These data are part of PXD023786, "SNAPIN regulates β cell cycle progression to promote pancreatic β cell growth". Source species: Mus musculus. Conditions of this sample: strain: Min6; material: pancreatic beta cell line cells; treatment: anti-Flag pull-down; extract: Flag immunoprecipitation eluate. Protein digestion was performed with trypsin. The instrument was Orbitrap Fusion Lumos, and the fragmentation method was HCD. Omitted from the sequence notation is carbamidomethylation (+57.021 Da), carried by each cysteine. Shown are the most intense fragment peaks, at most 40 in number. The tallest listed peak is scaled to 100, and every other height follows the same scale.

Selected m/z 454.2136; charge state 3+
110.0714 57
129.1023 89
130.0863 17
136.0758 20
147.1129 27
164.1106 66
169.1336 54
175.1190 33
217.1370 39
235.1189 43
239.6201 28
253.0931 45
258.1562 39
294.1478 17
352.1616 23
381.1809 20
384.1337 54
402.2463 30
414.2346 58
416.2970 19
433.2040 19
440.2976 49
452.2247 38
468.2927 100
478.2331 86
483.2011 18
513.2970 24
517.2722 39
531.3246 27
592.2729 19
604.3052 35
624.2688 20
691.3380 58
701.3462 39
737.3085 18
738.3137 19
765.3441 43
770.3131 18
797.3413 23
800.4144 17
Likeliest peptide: LMDHVGTEPSM(ox)K, 99%
Chemical formula: C56H93N15O20S2; Monoisotopic mass: 1359.6163 Da; Error: +2.0 ppm; Share of listed intensity explained: 45%; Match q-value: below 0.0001; Protein match: Dolichyl-diphosphooligosaccharide--protein glycosyltransferase subunit 2 (Rpn2, Q9DBG6); Species: Mus musculus; Residues whose order the peaks leave open: M2-V5, G6-E8
Ions assigned: {"y1-H2O": 129.1023, "y4": 478.2331, "y4-CH4SO": 414.2346, "imm(H)": 110.0714, "internal MDH": 384.1337, "y7": 765.3441, "a2": 217.1370, "y7-CH4SO": 701.3462, "y4(2+)": 239.6201, "y1": 147.1129, "internal DHV": 352.1616, "y3": 381.1809, "y11(2+)": 624.2688, "y11-CH4SO(2+)": 592.2729, "internal MDHV": 483.2011, "y8-CH4SO": 800.4144, "y2": 294.1478, "y1-NH3": 130.0863}